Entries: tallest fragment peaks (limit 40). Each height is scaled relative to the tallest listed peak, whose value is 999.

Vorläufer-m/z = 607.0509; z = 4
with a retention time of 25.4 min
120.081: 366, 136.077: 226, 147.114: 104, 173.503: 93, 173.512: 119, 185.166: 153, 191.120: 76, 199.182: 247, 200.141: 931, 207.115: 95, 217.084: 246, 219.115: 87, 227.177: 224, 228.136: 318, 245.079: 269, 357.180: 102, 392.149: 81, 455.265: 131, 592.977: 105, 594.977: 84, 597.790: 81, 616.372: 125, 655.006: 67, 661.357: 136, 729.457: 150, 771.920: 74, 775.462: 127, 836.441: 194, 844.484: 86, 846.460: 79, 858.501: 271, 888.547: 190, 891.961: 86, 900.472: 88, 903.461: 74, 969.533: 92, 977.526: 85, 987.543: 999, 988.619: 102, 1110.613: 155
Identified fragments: 147.114 is y(1) +K; 455.265 is y(4) +PNP; 228.136 is y(4)(2+); 977.526 is y(9); 771.920 is y(14)(2+); 836.441 is y(15)(2+) +E; 900.472 is y(16)(2+) +Q; 655.006 is y(17)(3+) +Y; 245.079 is b(2) +DE; 392.149 is b(3) +F; 891.961 is y(16)-17(2+); 217.084 is a(2); 120.081 is imm. F; 136.077 is imm. Y
Matches:
- DEFAYQEMIAHLALNSHPNPK 90%
Modifications: none
Elemental formula: C108H161N29O33S
Precursor error: +8.8 ppm
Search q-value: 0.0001
Source protein: Spermidine synthase SPE3 (SPE3, Q12074)
Position in protein: 70-90
Precursor neutral mass: 2424.174 Da
Order not shown by the fragments: D1-E2, M8-L12, A13-H17, P18-P20
Likely also present: NIEELENLLK [z=2] - 357.180 is b(3); 616.372 is y(5); 729.457 is y(6); 858.501 is y(7); 987.543 is y(8)

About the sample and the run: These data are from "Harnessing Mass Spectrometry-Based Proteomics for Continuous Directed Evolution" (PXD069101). Sample origin: Saccharomyces cerevisiae. Recorded for this sample: method: nano C18 LC, Orbitrap Fusion DDA, label-free. The proteins underwent trypsin digestion. The spectra were recorded with HCD fragmentation.